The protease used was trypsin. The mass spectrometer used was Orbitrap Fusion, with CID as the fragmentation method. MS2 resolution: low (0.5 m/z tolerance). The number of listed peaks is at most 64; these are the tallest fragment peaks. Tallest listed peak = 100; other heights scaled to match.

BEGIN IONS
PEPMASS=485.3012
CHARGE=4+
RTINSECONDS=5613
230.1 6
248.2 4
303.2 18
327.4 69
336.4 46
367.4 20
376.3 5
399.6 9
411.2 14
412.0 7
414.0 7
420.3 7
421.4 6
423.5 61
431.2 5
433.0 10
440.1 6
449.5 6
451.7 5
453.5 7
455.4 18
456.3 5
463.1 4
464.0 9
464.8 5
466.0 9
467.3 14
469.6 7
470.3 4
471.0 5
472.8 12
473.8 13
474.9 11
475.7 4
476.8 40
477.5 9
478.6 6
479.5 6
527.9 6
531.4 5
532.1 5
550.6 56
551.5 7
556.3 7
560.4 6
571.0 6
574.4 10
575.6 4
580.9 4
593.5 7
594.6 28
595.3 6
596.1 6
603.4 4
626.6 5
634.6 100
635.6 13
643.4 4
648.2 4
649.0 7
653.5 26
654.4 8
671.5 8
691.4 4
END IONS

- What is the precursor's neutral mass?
  Taking the proton mass 1.00728 off the m/z and then multiplying by 4 gives 1937.176 Da.

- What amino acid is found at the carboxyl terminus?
  K, that is, lysine.

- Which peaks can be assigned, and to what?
  376.3 (y1), 671.5 (y4), 420.3 (y6^2), 423.5 (y8^3), 550.6 (b6^2), 411.2 (y6-H2O^2), 336.4 (y4^2 or b4^2), 574.4 (y3 or b3), 634.6 (y8^2 or b8^2), 653.5 (y4-H2O or b4-H2O)

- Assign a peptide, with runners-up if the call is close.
  (+229.16)-VNMPAK(+229.16)PAPPTK(+229.16)
Confidence: confident, 98%

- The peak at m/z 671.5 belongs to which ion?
  m/z 671.5 represents y4, namely the last 4 residues (PPTK), charge 1+.

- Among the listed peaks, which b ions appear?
  b6.

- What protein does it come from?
  Cytoskeleton-associated protein 5 (CKAP5, Q14008), residues 1078 to 1089.

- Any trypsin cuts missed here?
  Missed cleavages: none.